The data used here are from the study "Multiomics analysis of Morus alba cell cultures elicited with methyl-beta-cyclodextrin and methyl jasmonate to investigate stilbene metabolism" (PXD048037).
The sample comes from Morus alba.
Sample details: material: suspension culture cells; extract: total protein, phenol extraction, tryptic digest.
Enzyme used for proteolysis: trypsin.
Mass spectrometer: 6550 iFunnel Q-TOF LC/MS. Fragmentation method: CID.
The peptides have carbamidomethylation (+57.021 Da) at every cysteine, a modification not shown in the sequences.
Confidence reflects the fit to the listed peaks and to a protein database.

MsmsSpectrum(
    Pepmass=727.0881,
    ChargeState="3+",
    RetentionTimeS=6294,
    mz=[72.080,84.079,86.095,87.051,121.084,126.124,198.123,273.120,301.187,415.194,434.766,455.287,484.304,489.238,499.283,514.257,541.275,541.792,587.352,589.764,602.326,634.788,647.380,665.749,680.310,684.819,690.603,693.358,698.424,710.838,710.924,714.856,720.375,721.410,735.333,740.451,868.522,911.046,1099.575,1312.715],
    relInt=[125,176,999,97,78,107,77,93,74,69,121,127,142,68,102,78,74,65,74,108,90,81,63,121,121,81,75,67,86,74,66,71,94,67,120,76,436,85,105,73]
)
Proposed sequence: IPAGFLEGVTNIVPALGGVNLK [60%]
Precursor neutral mass: 2178.242 Da
Ion assignments:
72.080,imm V
86.095,imm L/I
434.766,y9(2+)
484.304,y10(2+)
587.352,y6
721.410,precursor-17(3+)
868.522,y9
1099.575,b11